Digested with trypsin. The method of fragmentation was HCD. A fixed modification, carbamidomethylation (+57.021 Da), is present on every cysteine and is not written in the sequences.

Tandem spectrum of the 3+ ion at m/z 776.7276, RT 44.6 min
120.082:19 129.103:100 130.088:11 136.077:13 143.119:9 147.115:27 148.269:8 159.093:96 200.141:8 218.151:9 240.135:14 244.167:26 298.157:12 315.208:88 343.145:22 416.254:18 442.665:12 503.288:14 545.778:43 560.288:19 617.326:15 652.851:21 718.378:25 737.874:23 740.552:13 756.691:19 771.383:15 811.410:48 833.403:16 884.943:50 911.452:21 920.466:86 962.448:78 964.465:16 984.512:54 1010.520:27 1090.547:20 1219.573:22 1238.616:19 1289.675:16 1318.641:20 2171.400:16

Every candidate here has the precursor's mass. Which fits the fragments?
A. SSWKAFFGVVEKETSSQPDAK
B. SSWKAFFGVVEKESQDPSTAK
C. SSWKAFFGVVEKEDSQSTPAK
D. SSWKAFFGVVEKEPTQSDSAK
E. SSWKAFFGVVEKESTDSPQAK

SSWKAFFGVVEKEDSQSTPAK, option C. How many b and y ions does each candidate match? 17 for A, 18 for B, 21 for C, 17 for D and 17 for E.

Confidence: near certain, 99%
What each peak is: {"120.08": "immonium F", "129.10": "y1-H2O", "130.09": "y1-NH3", "147.12": "y1", "159.09": "immonium W", "200.14": "y2-H2O", "218.15": "y2", "315.21": "y3", "343.15": "b3-H2O", "416.25": "y4", "503.29": "y5", "545.78": "y10++", "560.29": "b5", "718.38": "y7", "737.87": "y14++", "811.41": "y15++", "833.40": "y8", "884.94": "y16++", "911.45": "b8", "920.47": "y17++", "962.45": "y9", "984.51": "y18++", "1010.52": "b9", "1090.55": "y10", "1219.57": "y11", "1238.62": "b11", "1318.64": "y12"}